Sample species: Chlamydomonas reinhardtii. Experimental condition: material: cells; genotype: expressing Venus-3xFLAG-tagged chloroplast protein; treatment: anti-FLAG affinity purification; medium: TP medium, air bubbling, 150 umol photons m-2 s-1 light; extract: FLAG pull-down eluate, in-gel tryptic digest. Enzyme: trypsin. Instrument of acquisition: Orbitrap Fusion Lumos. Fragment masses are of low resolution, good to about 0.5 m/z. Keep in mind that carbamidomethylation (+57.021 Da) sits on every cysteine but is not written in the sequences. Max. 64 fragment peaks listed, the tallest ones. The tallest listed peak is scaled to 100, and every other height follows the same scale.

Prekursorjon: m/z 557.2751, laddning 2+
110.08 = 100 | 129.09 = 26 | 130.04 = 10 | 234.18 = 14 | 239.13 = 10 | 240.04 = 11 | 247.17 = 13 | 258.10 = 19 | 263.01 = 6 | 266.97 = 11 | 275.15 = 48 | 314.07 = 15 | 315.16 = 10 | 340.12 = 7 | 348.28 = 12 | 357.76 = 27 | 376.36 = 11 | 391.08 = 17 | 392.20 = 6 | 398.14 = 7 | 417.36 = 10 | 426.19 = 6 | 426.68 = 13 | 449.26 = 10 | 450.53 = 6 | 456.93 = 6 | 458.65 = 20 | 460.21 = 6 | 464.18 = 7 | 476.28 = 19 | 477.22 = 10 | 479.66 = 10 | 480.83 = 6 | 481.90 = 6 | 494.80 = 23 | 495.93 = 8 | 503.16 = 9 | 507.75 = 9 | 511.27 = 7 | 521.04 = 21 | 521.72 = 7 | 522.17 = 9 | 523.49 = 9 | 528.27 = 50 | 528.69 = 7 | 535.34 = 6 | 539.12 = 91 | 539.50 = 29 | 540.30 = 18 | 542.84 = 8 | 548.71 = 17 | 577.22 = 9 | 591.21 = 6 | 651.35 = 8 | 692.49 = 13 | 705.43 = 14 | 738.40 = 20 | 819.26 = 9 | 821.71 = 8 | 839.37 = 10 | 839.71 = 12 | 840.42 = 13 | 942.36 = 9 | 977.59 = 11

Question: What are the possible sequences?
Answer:
1) HHTPLHKDE, 95%

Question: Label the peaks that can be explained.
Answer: [(263.01, "y2"), (391.08, "y3"), (528.27, "y4"), (738.40, "y6"), (839.37, "y7"), (275.15, "b2"), (511.27, "y4-NH3"), (705.43, "b6-H2O"), (247.17, "a2"), (348.28, "a3"), (392.20, "y3 iso1")]

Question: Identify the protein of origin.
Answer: Uncharacterized protein (CHLRE_09g388200v5, A8IZK3), residues 222 to 230.

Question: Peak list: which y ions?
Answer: y2, y3, y4, y6 and y7.